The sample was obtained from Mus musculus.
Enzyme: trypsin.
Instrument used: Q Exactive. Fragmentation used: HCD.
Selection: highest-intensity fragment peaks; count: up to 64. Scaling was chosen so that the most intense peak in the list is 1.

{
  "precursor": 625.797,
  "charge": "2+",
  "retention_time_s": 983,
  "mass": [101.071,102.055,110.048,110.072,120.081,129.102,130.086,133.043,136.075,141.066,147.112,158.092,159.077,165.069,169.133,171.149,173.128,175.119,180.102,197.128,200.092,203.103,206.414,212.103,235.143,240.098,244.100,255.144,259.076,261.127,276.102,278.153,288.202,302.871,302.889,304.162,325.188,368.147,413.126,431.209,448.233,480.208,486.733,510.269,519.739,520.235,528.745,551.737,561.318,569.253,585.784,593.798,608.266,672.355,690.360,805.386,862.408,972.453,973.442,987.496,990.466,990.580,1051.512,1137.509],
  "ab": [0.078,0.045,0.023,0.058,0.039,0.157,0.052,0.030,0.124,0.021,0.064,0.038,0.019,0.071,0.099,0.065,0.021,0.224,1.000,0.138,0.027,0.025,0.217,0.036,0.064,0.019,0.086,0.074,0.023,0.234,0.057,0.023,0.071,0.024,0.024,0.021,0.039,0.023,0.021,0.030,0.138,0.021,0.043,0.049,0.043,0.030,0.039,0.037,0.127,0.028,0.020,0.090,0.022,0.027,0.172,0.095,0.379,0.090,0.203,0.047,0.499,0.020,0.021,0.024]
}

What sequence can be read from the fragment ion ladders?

The 2+ precursor ion, m/z 625.797, has neutral mass 1249.579 Da.

y ions: C-terminus first, starting mass water plus a proton (19.018):
y1 175.119: +156.101 = R
y2 288.202: +113.083 = L/I
y3 448.233: +160.031 = C(+57.02)
y4 561.318: +113.085 = L/I
y5 690.360: +129.042 = E
y6 805.386: +115.026 = D
y7 862.408: +57.022 = G
y8 990.466: +128.058 = Q
y9 1137.509: +147.043 = M(+15.99)
Between the last y ion and the whole peptide (MH+): 113.08 = L/I

LM(ox)QGDEIC(cam)LR, calculated mass 1249.579 Da, is the peptide that was matched. The masses do not tell L from I, so that choice is not read from the ladders.

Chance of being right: 99%
Matched peaks:
101.07,immonium Q
102.06,immonium E
133.04,immonium C(cam)
158.09,y1-NH3
175.12,y1
197.13,b2-CH4SO
261.13,b2
276.10,internal M(ox)Q
288.20,y2
325.19,b3-CH4SO
431.21,y3-NH3
448.23,y3
486.73,y8-H2O^2
561.32,y4
569.25,y9^2
593.80,p-CH4SO^2
672.36,y5-H2O
690.36,y5
805.39,y6
862.41,y7
972.45,y8-H2O
973.44,y8-NH3
990.47,y8
1137.51,y9